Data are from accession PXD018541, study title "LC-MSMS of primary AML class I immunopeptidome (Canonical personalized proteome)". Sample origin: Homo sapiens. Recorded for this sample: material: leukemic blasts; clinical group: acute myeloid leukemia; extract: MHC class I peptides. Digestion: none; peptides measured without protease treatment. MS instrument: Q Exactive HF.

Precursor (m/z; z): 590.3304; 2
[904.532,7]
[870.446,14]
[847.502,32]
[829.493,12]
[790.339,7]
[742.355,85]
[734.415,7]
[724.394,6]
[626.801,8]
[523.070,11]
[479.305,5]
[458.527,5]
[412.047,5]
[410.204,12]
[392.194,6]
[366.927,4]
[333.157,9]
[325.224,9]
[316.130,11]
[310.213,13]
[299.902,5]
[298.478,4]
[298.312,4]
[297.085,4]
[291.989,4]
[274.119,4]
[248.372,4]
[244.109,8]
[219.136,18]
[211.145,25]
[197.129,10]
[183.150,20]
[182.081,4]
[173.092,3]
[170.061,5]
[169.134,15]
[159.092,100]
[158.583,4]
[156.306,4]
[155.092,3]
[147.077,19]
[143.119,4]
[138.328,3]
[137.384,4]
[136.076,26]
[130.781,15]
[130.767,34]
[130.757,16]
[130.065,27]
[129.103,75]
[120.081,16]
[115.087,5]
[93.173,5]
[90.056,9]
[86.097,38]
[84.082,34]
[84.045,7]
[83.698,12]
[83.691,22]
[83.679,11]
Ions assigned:
90.056: y(1)
147.077: y(2)
333.157: y(3)
742.355: y(8)
870.446: y(9)
211.145: b(2)
310.213: b(3)
847.502: b(9)
829.493: b(9)-H2O
183.150: a(2)
169.134: int. PV-CO
197.129: int. PV
244.109: int. WG
274.119: int. SW
325.224: int. PVK
410.204: int. PPAGS
84.082: imm K-NH3
86.097: imm L/I
159.092: imm W
Best match: LPVKPPAGSWGA
Assignment confidence: 99%
Alternatives: none
Mods: none
Chemical formula: C56H86N14O14
Calculated monoisotopic mass: 1178.6448 Da
Mass error: +1.2 ppm
Matched intensity: 52%
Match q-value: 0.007
Protein match: Serine protease 57 (PRSS57, Q6UWY2)
Position in protein: 21-32
Residues whose order the peaks leave open: L1-P2, P5-S9